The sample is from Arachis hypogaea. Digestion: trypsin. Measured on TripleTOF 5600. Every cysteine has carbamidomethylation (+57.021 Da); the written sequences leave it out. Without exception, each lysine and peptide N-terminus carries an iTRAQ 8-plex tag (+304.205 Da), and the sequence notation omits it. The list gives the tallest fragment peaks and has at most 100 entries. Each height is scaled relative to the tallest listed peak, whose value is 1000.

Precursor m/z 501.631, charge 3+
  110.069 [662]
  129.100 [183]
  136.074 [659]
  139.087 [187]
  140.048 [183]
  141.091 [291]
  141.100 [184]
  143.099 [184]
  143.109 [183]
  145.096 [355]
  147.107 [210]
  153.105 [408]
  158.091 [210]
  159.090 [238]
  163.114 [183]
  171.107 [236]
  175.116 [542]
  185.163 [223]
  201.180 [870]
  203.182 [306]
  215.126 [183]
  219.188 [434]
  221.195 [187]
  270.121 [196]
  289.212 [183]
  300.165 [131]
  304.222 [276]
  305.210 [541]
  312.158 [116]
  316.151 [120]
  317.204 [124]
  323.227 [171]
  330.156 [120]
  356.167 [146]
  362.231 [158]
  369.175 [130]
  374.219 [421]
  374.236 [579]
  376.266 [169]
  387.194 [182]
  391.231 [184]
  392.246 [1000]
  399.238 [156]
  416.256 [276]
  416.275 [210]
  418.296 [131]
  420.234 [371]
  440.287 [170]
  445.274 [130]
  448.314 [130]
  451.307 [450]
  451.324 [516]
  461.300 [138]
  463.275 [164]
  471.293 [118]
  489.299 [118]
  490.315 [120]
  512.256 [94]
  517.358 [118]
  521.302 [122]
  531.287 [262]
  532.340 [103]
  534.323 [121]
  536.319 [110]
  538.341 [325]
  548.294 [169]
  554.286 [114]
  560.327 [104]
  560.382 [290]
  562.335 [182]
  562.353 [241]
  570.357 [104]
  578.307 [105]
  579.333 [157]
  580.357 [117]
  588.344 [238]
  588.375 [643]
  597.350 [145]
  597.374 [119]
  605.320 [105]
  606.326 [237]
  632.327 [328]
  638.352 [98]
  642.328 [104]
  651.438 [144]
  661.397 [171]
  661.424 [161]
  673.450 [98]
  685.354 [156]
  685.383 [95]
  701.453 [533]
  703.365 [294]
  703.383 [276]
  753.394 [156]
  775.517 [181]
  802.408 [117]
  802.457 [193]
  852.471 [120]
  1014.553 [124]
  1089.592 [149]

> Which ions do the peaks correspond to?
[(175.116, "y1 +R"), (416.256, "y4 +VAA"), (531.287, "y5 +D"), (632.327, "y6 +T"), (703.365, "y7 +A"), (802.457, "y8 +V"), (392.246, "b1 +S"), (489.299, "b2 +P"), (588.375, "b3 +V"), (701.453, "b4 +L"), (158.091, "y1-NH3"), (300.165, "y3-NH3"), (399.238, "y4-NH3"), (685.354, "y7-H2O"), (471.293, "b2-H2O"), (570.357, "b3-H2O"), (461.300, "a2"), (560.382, "a3"), (673.450, "a4"), (316.151, "TDV internal"), (305.210, "intact tag")]

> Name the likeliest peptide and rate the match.
SPVLVATDVAAR (0.99)